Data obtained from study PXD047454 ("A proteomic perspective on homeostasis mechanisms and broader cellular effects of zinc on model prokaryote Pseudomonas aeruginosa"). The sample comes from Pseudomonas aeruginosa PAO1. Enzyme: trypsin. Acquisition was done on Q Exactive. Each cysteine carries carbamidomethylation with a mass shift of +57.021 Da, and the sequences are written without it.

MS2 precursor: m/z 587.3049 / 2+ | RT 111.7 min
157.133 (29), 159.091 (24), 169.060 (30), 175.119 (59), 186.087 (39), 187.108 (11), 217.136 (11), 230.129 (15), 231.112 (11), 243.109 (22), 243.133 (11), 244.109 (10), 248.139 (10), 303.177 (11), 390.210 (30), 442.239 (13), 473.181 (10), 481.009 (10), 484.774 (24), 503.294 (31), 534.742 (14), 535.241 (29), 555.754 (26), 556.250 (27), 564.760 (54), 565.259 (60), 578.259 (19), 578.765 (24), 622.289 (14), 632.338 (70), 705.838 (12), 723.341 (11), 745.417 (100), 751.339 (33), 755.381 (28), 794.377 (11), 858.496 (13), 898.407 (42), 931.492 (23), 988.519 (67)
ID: GQGWIELSGAR
Posterior probability: 0.99
Precursor mass error: +1.2 ppm | Intensity explained: 48% | Backbone bonds with an ion: 8 of 10 | From protein: Probable chemotaxis transducer (PA2867, Q9HZX9) | Position in protein: 90-100 | Observed mass: 1172.595 Da | Order taken from the database: G1-Q2, G9-A10
Fragment annotation: 159.091 = immonium W; 169.060 = b2-NH3; 175.119 = y1; 186.087 = b2; 243.109 = b3; 243.133 = internal IE; 244.109 = internal GW; 303.177 = y3; 390.210 = y4; 503.294 = y5; 632.338 = y6; 745.417 = y7; 931.492 = y8; 988.519 = y9